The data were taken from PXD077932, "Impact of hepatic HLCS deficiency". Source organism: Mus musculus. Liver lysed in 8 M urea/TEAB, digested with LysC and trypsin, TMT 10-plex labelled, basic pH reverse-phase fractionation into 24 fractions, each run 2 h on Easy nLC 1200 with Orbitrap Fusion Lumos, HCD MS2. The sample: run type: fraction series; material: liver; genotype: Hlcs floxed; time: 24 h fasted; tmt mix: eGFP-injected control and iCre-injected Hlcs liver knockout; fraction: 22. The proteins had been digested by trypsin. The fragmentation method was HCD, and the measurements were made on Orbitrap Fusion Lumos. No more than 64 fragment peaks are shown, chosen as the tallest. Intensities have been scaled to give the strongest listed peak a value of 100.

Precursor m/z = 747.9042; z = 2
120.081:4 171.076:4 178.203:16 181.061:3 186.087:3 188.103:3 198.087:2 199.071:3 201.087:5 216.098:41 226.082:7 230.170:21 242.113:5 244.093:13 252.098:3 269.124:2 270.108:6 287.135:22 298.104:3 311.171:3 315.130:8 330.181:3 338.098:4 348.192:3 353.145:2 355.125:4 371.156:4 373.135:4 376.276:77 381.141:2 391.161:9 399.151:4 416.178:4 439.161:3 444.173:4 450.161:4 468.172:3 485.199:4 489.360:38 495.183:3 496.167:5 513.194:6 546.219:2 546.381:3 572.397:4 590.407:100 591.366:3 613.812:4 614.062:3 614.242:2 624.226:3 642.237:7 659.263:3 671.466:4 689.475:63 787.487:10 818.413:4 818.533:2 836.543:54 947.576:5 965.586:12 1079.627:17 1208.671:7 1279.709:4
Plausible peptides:
* TNAENEFVTIK(+229.16), probability 0.99
Calculated mass: 1493.7929 Da; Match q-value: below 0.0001; Measured neutral mass: 1493.794 Da; Stretches of unproven order: T1-N2
Peak identities: 120.081 is imm(F), 186.087 is int NA, 188.103 is a2, 198.087 is b2-H2O, 199.071 is b2-NH3, 201.087 is int AE, 216.098 is b2, 226.082 is int EN-H2O, 230.170 is whole tag, 244.093 is int EN, 269.124 is b3-H2O, 270.108 is b3-NH3, 287.135 is b3, 315.130 is int NAE, 330.181 is int FVT-H2O, 348.192 is int FVT, 355.125 is int ENE-H2O, 373.135 is int ENE, 376.276 is y1, 391.161 is int NEF, 399.151 is b4-NH3, 416.178 is b4, 444.173 is int AENE, 489.360 is y2, 513.194 is b5-NH3, 572.397 is y3-H2O, 590.407 is y3, 642.237 is b6-NH3, 659.263 is b6, 671.466 is y4-H2O, 689.475 is y4, 818.533 is y5-H2O, 836.543 is y5, 947.576 is y6-H2O, 965.586 is y6, 1079.627 is y7, 1208.671 is y8, 1279.709 is y9